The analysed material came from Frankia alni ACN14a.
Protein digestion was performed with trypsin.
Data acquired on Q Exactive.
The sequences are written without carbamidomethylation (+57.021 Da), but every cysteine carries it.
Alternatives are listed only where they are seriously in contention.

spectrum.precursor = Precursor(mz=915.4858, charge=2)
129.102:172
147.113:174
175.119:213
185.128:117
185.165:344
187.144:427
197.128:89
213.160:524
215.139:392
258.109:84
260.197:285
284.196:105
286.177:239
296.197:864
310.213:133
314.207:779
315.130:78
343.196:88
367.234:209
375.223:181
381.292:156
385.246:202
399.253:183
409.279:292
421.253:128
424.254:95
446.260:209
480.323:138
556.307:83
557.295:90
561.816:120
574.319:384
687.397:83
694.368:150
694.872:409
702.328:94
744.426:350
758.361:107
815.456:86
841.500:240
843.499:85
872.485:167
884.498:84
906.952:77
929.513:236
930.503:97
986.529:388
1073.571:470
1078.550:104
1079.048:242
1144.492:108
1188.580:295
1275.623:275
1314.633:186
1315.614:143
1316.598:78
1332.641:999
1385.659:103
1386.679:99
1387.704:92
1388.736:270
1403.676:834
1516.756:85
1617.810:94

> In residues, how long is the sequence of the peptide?
The peptide has 20 residues.

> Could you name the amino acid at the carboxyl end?
Residue: lysine (K).

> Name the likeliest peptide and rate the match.
  VLTIAGSDSGGGAGIQADLK (high, 99%)

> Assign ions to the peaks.
m/z 129.102: y1-H2O
m/z 147.113: y1
m/z 185.128: IA internal
m/z 185.165: a2
m/z 187.144: LT-CO internal
m/z 197.128: LT-H2O internal
m/z 213.160: b2
m/z 215.139: LT internal
m/z 260.197: y2
m/z 286.177: TIA internal
m/z 296.197: b3-H2O
m/z 314.207: b3
m/z 315.130: QAD internal
m/z 343.196: TIAG internal
m/z 375.223: y3
m/z 409.279: b4-H2O
m/z 446.260: y4
m/z 480.323: b5-H2O
m/z 556.307: y5-H2O
m/z 557.295: y5-NH3
m/z 574.319: y5
m/z 687.397: y6
m/z 744.426: y7
m/z 815.456: y8
m/z 872.485: y9
m/z 929.513: y10
m/z 986.529: y11
m/z 1073.571: y12
m/z 1188.580: y13
m/z 1275.623: y14
m/z 1314.633: y15-H2O
m/z 1315.614: y15-NH3
m/z 1332.641: y15
m/z 1385.659: y16-H2O
m/z 1403.676: y16
m/z 1516.756: y17
m/z 1617.810: y18

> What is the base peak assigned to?
The ion y15 accounts for m/z 1332.641: the last 15 residues (GSDSGGGAGIQADLK), charge 1+.

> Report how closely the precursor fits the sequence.
theoretical_mz=915.4838; error=+2.2 ppm.